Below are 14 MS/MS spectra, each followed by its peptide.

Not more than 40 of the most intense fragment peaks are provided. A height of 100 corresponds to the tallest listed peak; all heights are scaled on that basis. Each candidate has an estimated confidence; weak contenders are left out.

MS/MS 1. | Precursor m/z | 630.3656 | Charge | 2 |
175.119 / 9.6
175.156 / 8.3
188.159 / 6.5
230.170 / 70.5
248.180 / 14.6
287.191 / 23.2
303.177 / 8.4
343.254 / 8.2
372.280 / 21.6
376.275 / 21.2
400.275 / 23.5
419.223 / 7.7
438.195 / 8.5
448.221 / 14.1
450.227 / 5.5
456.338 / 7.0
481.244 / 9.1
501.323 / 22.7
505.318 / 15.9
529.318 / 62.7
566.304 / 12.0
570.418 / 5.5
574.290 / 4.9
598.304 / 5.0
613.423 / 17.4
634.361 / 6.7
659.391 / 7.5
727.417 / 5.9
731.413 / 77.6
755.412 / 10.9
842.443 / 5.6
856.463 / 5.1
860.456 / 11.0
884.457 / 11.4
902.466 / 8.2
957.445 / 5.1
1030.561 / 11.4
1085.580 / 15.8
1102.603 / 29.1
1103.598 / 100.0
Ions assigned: 376.28: y1; 505.32: y2; 634.36: y3; 731.41: y4; 860.46: y5; 287.19: b1; 400.28: b2; 529.32: b3; 755.41: b5; 884.46: b6; 842.44: y5-H2O; 372.28: a2; 501.32: a3; 727.42: a5; 856.46: a6; 230.17: tag ion
Candidates, best first:
1. (tmt)-GLEPEEK(tmt) (prob. 0.99)
Backbone bonds with an ion: 6 of 6
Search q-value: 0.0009

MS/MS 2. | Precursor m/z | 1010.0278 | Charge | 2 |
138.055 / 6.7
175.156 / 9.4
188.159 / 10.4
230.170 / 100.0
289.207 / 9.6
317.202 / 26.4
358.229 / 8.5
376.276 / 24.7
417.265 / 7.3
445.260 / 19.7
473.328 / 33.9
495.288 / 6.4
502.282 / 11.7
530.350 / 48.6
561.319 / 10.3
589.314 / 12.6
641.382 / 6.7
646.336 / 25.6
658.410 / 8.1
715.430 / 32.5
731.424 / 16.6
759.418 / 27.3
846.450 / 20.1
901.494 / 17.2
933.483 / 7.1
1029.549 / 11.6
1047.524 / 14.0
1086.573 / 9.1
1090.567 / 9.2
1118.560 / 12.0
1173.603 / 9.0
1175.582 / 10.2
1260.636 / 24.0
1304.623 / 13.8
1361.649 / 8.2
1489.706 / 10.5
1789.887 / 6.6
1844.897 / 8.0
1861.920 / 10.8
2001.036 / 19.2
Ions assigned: 376.28: y1; 473.33: y2; 530.35: y3; 658.41: y4; 715.43: y5; 901.49: y7; 1029.55: y9; 1086.57: y10; 1173.60: y11; 1260.64: y12; 317.20: b1; 445.26: b2; 502.28: b3; 589.31: b4; 646.34: b5; 759.42: b6; 846.45: b7; 933.48: b8; 1047.52: b10; 1118.56: b11; 1175.58: b12; 1304.62: b13; 1361.65: b14; 1489.71: b15; 641.38: y4-NH3; 289.21: a1; 417.27: a2; 561.32: a4; 731.42: a6; 1090.57: a11; 230.17: tag ion
Candidates, best first:
1. (tmt)-SQGSGLSSGGAGEGQGPK(tmt) (prob. 0.99)
Backbone bonds with an ion: 17 of 17
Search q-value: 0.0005

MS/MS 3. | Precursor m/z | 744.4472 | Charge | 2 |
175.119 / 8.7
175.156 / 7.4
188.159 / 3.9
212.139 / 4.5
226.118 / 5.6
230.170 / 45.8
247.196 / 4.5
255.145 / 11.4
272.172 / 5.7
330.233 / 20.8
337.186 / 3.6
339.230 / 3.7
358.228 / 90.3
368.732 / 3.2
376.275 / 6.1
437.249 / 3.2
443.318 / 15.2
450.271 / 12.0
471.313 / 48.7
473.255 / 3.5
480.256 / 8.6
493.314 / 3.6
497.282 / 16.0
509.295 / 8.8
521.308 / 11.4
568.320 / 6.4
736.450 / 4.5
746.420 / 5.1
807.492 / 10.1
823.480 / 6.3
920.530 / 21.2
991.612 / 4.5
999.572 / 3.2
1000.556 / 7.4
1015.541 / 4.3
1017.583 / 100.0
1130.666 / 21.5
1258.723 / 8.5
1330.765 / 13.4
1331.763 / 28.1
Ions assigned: 175.12: y1; 272.17: y2; 497.28: y5; 568.32: y6; 823.48: y9; 920.53: y10; 1017.58: y11; 509.30: y11 2+; 1130.67: y12; 358.23: b1; 471.31: b2; 736.45: b5; 807.49: b6; 991.61: b8; 255.15: y2-NH3; 480.26: y5-NH3; 1000.56: y11-NH3; 330.23: a1; 443.32: a2; 226.12: internal APG; 337.19: internal PPAA; 450.27: internal PPAAL; 521.31: internal PPAALA; 230.17: tag ion
Candidates, best first:
1. (tmt)-QLPPAALAPGAPR (prob. 0.99)
Backbone bonds with an ion: 10 of 12
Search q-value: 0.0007

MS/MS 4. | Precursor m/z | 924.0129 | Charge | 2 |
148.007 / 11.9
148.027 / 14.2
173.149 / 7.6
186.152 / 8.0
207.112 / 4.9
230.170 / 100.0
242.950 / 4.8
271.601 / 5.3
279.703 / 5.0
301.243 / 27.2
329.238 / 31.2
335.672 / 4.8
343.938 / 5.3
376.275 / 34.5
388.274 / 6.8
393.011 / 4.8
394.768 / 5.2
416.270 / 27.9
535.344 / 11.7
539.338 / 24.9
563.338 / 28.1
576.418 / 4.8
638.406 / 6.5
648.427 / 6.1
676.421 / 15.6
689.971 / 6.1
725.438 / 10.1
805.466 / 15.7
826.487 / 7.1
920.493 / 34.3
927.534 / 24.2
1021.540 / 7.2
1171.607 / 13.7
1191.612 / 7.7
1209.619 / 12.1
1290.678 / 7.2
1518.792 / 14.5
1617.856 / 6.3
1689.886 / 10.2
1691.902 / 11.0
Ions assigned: 376.28: y1; 539.34: y2; 638.41: y3; 725.44: y4; 826.49: y5; 927.53: y6; 1171.61: y8; 1518.79: y11; 329.24: b1; 416.27: b2; 563.34: b3; 676.42: b4; 805.47: b5; 920.49: b6; 1021.54: b7; 1209.62: b9; 1191.61: b9-H2O; 1290.68: b10-H2O; 301.24: a1; 388.27: a2; 535.34: a3; 648.43: a4; 230.17: tag ion
Candidates, best first:
1. (tmt)-VSFLEDTTSVYK(tmt) (prob. 0.99)
Backbone bonds with an ion: 11 of 11
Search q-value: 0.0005

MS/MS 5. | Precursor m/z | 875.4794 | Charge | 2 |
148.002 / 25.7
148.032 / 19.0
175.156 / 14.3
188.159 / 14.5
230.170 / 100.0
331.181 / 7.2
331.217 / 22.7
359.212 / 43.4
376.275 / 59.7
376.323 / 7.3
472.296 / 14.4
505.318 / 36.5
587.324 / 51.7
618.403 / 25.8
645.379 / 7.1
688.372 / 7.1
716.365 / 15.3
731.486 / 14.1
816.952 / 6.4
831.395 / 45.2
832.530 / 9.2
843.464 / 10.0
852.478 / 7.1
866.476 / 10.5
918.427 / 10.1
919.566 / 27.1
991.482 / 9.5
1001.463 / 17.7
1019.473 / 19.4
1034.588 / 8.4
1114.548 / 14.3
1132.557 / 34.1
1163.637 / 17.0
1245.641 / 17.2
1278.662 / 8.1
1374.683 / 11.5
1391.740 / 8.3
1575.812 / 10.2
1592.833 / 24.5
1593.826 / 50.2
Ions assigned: 376.28: y1; 505.32: y2; 618.40: y3; 731.49: y4; 832.53: y5; 919.57: y6; 1034.59: y7; 1163.64: y8; 1278.66: y9; 1391.74: y10; 359.21: b1; 472.30: b2; 587.32: b3; 716.37: b4; 831.40: b5; 918.43: b6; 1019.47: b7; 1132.56: b8; 1245.64: b9; 1374.68: b10; 1001.46: b7-H2O; 1114.55: b8-H2O; 331.22: a1; 688.37: a4; 991.48: a7; 866.48: prec-H2O 2+; 230.17: tag ion
Candidates, best first:
1. (tmt)-ELDEDSTLIEK(tmt) (prob. 0.99)
Backbone bonds with an ion: 10 of 10
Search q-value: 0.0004

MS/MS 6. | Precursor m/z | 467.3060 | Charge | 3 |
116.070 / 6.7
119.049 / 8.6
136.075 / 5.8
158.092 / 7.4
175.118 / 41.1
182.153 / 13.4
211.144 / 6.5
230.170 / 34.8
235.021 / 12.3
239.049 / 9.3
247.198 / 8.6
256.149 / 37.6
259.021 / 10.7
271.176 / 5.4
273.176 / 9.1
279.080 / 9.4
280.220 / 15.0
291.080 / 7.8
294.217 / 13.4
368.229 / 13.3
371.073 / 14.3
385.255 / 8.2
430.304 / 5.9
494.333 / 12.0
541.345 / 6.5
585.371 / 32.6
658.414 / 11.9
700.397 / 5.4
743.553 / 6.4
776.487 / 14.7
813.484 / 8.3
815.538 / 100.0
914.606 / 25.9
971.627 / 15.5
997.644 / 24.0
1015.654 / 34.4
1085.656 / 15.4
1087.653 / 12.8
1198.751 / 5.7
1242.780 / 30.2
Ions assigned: 175.12: y1; 385.26: y3; 585.37: y5; 700.40: y6; 813.48: y7; 294.22: b1 2+; 815.54: b3; 914.61: b4; 1015.65: b5; 158.09: y1-NH3; 271.18: y2-NH3; 368.23: y3-NH3; 997.64: b5-H2O; 211.14: internal PI; 230.17: tag ion
Candidates, best first:
1. (tmt)-K(tmt)LDVTPIR (prob. 0.99)
Backbone bonds with an ion: 6 of 7
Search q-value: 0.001

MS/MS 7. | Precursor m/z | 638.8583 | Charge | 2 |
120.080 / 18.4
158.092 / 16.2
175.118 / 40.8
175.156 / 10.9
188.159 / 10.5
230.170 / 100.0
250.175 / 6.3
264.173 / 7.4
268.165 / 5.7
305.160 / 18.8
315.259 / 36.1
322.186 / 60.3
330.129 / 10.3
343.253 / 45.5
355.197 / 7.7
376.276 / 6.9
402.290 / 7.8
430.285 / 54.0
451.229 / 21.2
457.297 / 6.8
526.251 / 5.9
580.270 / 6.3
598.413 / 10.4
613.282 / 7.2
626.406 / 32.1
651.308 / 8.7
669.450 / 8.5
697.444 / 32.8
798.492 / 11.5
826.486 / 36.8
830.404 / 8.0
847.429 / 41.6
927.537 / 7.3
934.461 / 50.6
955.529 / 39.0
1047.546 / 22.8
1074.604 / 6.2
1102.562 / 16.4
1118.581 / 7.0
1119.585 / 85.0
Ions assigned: 175.12: y1; 322.19: y2; 451.23: y3; 580.27: y4; 651.31: y5; 847.43: y7; 934.46: y8; 343.25: b1; 430.29: b2; 626.41: b4; 697.44: b5; 826.49: b6; 955.53: b7; 158.09: y1-NH3; 305.16: y2-NH3; 830.40: y7-NH3; 315.26: a1; 402.29: a2; 598.41: a4; 669.45: a5; 798.49: a6; 927.54: a7; 268.17: internal PVA; 330.13: internal AEE; 355.20: internal SPVA; 526.25: internal PVAEE; 120.08: F immonium; 230.17: tag ion
Candidates, best first:
1. (tmt)-LSPVAEEFR (prob. 0.99)
Backbone bonds with an ion: 7 of 8
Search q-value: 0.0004

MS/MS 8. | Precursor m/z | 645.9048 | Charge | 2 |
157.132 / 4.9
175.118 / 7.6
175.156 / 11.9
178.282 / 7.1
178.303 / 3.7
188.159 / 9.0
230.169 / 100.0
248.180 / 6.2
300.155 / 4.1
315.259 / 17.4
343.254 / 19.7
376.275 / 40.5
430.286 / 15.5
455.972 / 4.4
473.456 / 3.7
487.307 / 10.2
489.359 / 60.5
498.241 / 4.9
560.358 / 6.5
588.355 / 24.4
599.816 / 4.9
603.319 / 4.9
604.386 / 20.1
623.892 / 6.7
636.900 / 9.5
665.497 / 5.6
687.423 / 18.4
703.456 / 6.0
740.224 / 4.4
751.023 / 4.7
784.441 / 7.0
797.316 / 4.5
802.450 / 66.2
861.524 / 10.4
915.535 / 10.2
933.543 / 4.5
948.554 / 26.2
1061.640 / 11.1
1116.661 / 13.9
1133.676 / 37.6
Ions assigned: 376.28: y1; 489.36: y2; 604.39: y3; 703.46: y4; 861.52: y6; 948.55: y7; 343.25: b1; 430.29: b2; 487.31: b3; 588.36: b4; 687.42: b5; 802.45: b6; 915.54: b7; 784.44: b6-H2O; 315.26: a1; 560.36: a4; 636.90: prec-H2O 2+; 230.17: tag ion
Candidates, best first:
1. (tmt)-LSGTVDIK(tmt) (prob. 0.99)
Backbone bonds with an ion: 7 of 7
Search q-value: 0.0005

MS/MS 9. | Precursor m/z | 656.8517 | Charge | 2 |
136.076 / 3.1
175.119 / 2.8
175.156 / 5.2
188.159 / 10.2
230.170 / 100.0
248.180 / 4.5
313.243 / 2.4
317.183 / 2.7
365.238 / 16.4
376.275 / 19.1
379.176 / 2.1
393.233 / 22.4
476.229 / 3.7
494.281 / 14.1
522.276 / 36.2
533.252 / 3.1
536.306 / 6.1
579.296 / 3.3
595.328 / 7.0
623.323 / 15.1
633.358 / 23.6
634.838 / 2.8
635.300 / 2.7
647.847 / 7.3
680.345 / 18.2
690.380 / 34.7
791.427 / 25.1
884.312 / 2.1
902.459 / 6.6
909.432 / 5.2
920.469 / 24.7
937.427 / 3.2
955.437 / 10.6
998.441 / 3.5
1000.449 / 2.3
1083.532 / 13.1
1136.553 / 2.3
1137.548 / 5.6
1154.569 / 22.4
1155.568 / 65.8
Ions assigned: 376.28: y1; 536.31: y2; 633.36: y3; 690.38: y4; 791.43: y5; 920.47: y6; 393.23: b1; 522.28: b2; 623.32: b3; 680.35: b4; 937.43: b6; 902.46: y6-H2O; 365.24: a1; 494.28: a2; 595.33: a3; 909.43: a6; 647.85: prec-H2O 2+; 136.08: Y immonium; 230.17: tag ion
Candidates, best first:
1. (tmt)-YETGPC(cam)K(tmt) (prob. 0.99)
Backbone bonds with an ion: 6 of 6
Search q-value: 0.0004

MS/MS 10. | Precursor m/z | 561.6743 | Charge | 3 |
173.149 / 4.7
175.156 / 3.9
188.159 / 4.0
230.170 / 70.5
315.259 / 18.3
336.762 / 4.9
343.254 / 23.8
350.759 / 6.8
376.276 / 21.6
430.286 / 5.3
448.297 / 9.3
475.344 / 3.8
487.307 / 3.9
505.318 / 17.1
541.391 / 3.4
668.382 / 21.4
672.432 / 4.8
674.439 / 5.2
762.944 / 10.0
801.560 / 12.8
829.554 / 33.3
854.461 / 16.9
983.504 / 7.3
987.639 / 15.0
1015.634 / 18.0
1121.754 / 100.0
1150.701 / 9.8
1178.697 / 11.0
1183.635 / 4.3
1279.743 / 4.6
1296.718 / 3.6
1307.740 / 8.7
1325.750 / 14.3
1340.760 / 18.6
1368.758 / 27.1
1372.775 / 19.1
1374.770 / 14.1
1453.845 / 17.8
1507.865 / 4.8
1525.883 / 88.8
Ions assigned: 376.28: y1; 505.32: y2; 668.38: y3; 854.46: y4; 983.50: y5; 1340.76: y6; 343.25: b1; 350.76: b2 2+; 829.55: b3; 1015.63: b4; 1178.70: b5; 1307.74: b6; 487.31: y2-H2O; 315.26: a1; 801.56: a3; 987.64: a4; 1150.70: a5; 1279.74: a6; 230.17: tag ion
Candidates, best first:
1. (tmt)-IK(tmt)EWYEK(tmt) (prob. 0.99)
Backbone bonds with an ion: 6 of 6
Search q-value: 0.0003

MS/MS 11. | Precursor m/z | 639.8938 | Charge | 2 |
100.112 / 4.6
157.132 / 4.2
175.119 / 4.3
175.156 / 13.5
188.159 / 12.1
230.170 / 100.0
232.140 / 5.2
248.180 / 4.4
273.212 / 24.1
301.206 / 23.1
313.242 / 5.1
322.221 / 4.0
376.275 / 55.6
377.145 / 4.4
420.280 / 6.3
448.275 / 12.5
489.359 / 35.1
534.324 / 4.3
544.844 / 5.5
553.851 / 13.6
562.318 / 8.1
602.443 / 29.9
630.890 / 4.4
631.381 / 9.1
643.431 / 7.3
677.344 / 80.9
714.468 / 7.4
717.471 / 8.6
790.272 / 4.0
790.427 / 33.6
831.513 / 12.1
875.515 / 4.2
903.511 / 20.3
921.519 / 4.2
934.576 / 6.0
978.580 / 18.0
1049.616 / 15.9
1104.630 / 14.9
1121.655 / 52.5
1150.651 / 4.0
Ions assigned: 376.28: y1; 489.36: y2; 602.44: y3; 717.47: y4; 831.51: y5; 978.58: y6; 301.21: b1; 448.28: b2; 562.32: b3; 677.34: b4; 790.43: b5; 903.51: b6; 273.21: a1; 420.28: a2; 534.32: a3; 875.52: a6; 630.89: prec-H2O 2+; 631.38: prec-NH3 2+; 377.15: internal FND; 230.17: tag ion
Candidates, best first:
1. (tmt)-AFNDLLK(tmt) (prob. 0.99)
Backbone bonds with an ion: 6 of 6
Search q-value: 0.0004

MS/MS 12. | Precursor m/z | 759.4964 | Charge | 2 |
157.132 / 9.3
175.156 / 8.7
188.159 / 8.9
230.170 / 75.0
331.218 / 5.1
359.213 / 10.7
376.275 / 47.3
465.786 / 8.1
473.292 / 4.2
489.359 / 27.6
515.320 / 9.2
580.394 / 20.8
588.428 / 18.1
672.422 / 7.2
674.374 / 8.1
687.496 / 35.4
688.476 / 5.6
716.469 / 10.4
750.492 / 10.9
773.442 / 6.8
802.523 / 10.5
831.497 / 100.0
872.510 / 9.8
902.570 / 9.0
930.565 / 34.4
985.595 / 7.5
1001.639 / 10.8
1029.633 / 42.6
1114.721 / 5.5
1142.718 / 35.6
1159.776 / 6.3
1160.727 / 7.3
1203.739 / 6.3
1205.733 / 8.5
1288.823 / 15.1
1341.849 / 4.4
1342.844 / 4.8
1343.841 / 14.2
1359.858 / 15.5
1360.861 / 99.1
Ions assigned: 376.28: y1; 489.36: y2; 588.43: y3; 687.50: y4; 802.52: y5; 1159.78: y6; 580.39: y6 2+; 359.21: b1; 716.47: b2; 831.50: b3; 930.57: b4; 465.79: b4 2+; 1029.63: b5; 515.32: b5 2+; 1142.72: b6; 331.22: a1; 688.48: a2; 902.57: a4; 1001.64: a5; 1114.72: a6; 750.49: prec-H2O 2+; 473.29: internal K(tmt)D; 230.17: tag ion
Candidates, best first:
1. (tmt)-EK(tmt)DVVIK(tmt) (prob. 0.99)
Backbone bonds with an ion: 6 of 6
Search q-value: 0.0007

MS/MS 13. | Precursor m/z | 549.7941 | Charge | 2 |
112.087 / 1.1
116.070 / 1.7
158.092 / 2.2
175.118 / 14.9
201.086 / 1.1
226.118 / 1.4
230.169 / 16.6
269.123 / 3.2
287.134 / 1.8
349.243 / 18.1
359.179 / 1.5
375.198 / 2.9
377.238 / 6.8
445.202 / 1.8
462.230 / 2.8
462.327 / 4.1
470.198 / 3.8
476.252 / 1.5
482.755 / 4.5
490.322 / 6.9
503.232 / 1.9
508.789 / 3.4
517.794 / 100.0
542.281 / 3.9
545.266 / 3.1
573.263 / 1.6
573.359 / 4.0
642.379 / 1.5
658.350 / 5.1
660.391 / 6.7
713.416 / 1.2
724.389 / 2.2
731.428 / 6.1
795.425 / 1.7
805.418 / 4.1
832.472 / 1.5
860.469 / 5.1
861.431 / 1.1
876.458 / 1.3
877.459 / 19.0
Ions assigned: 175.12: y1; 375.20: y3; 462.23: y4; 377.24: b1; 490.32: b2; 724.39: b4; 795.43: b5; 158.09: y1-NH3; 287.13: y2-NH3; 445.20: y4-NH3; 545.27: y5-CH4SO; 658.35: y6-CH4SO; 573.36: b3-CH4SO; 660.39: b4-CH4SO; 731.43: b5-CH4SO; 860.47: b6-CH4SO; 349.24: a1; 462.33: a2; 517.79: prec-CH4SO 2+; 112.09: R-NH3 immonium; 230.17: tag ion
Candidates, best first:
1. (tmt)-FLM(ox)SAER (prob. 0.99)
Backbone bonds with an ion: 6 of 6
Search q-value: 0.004

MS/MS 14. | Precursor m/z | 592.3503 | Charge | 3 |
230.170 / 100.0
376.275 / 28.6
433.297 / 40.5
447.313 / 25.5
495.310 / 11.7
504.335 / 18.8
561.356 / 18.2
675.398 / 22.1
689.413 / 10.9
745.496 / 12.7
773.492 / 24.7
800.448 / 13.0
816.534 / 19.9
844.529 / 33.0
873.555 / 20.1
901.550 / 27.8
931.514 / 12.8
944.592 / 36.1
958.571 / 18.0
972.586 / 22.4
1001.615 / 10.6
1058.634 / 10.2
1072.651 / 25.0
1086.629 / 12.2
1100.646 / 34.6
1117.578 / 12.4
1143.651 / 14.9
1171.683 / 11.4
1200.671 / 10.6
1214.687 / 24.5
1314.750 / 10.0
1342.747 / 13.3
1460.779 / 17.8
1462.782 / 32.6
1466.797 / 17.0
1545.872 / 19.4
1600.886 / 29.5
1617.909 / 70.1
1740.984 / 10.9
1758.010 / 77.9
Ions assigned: 376.28: y1; 447.31: y2; 689.41: y4; 931.51: y6; 773.49: b3; 844.53: b4; 958.57: b5; 1086.63: b6; 1200.67: b7; 800.45: y5-NH3; 745.50: a3; 816.53: a4; 1058.63: a6; 230.17: tag ion
Candidates, best first:
1. (tmt)-K(tmt)GEANQNQAK(tmt) (prob. 0.99)
Backbone bonds with an ion: 7 of 9
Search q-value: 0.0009

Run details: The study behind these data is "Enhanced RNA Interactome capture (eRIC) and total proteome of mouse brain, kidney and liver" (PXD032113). The specimen is from Mus musculus. Ex vivo enhanced RNA interactome capture (eRIC) was used to define the RNA-bound proteomes of mouse brain, kidney and liver, comparing UV-crosslinked organ cryosections with non-crosslinked controls and with the total proteome input. Digestion of the proteins employed trypsin. For these measurements the instrument was Orbitrap Fusion Lumos.